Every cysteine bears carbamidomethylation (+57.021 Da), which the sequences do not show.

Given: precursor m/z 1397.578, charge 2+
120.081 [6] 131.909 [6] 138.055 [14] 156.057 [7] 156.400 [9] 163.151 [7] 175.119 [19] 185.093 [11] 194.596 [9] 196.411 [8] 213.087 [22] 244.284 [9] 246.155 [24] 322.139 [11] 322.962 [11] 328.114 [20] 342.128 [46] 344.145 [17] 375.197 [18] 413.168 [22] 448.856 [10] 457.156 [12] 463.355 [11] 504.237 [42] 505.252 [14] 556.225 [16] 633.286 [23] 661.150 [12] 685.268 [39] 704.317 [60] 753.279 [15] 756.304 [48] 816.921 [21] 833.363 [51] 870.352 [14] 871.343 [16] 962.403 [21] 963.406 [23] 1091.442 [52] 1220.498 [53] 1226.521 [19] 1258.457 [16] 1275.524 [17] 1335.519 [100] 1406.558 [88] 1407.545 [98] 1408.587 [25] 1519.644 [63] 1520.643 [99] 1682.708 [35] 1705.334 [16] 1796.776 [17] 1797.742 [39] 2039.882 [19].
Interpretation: LDDPDEANQNYLADEEEEAEEEAR
Assignment confidence: 99%
Chemical formula: C113H168N30O53
Theoretical neutral mass: 2793.1373 Da
Intensity explained: 71%
Bonds covered: 20 of 23
Organism: Homo sapiens
Neutral mass: 2793.141 Da
Peaks accounted for: 175.119 y1, 246.155 y2, 375.197 y3, 504.237 y4, 633.286 y5, 704.317 y6, 833.363 y7, 962.403 y8, 1091.442 y9, 1220.498 y10, 1335.519 y11, 1406.558 y12, 1519.644 y13, 1682.708 y14, 1796.776 y15, 344.145 b3, 556.225 b5, 685.268 b6, 756.304 b7, 870.352 b8, 1275.524 b11, 185.093 int DP-CO, 213.087 int DP, 328.114 int DDP, 342.128 int PDE, 413.168 int PDEA, 457.156 int DPDE, 963.406 y8 iso1, 1520.643 y13 iso1

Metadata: Origin (species): Homo sapiens. Digestion was done with trypsin. The fragments were produced by HCD.